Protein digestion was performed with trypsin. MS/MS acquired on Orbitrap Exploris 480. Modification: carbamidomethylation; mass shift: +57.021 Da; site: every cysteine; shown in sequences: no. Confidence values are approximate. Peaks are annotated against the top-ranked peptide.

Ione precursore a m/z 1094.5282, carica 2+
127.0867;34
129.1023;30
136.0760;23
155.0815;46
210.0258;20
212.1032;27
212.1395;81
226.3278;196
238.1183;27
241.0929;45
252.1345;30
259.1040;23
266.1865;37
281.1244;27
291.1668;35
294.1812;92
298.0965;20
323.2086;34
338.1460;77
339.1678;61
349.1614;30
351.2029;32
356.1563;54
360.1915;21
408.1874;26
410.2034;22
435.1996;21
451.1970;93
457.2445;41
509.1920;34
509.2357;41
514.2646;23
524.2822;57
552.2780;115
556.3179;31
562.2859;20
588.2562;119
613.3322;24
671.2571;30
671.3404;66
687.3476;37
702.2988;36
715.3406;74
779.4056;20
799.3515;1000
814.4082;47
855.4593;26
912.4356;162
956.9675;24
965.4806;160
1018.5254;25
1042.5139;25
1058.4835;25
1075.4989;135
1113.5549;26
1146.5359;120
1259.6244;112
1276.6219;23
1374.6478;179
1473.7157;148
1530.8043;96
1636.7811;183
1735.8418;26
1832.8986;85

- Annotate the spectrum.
  y3 291.17, y4 451.20, y5 588.26, y6 702.30, y7 799.35, y8 912.44, y9 1075.50, y10 1146.54, y11 1259.62, y12 1374.65, y13 1473.72, y14 1636.78, y15 1735.84, y16 1832.90, y17++ 965.48, b4 259.10, b5 356.16, b7 552.28, b8 715.34, b9 814.41, b11 1042.51, b12 1113.55, b13 1276.62, y1-H2O 129.10, y17-NH3++ 956.97, b4-H2O 241.09, b5-H2O 338.15, b6-H2O 435.20, a7 524.28, a8 687.35, internal-GP-CO 127.09, internal-GP 155.08, internal-PN 212.10, internal-GPP 252.13, internal-PPV 294.18, internal-HC 298.10, internal-SGPP 339.17, internal-PNH 349.16, internal-GPPV 351.20, internal-PVY 360.19, internal-PPVY 457.24, internal-PNHC 509.19, internal-PPVYVD 671.34, immonium Y 136.08

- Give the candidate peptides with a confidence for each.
  GGSGPPVYVDLAYIPNHCSGK
Confidence: near certain

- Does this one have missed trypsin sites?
  Missed cleavages: none.